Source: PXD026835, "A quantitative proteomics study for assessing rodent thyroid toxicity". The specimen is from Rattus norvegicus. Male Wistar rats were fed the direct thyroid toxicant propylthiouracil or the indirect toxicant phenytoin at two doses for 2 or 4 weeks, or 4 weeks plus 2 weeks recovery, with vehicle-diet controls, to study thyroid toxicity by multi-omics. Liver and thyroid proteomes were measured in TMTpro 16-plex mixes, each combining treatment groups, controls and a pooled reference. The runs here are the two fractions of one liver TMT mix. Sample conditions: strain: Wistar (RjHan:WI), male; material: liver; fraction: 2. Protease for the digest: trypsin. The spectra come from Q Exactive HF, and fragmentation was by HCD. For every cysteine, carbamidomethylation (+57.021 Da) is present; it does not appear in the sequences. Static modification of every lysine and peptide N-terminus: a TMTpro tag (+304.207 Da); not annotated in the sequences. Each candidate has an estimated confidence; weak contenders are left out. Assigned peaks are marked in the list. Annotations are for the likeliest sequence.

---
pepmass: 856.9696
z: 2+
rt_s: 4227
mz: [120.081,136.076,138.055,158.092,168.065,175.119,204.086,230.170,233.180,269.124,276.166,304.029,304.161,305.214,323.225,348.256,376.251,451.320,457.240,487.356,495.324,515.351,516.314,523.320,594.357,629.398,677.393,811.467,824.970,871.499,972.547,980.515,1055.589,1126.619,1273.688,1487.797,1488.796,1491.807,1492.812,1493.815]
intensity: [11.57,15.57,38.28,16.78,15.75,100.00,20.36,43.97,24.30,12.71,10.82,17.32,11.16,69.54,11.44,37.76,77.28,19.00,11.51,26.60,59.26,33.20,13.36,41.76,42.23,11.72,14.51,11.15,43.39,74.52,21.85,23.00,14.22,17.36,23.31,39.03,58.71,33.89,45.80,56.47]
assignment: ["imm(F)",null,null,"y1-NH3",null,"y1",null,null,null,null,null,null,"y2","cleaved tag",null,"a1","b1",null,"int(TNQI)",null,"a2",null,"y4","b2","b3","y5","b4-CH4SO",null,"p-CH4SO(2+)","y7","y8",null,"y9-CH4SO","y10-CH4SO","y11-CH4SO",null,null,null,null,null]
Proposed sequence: AFAM[Oxidation]TNQILVER (prob. 99%)
Chemical formula: C69[13C]7H126N18[15N]2O22S
Calculated monoisotopic mass: 1711.9252 Da
Precursor error: -0.3 ppm
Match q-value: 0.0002
Residues whose order the peaks leave open: N6-Q7, L9-V10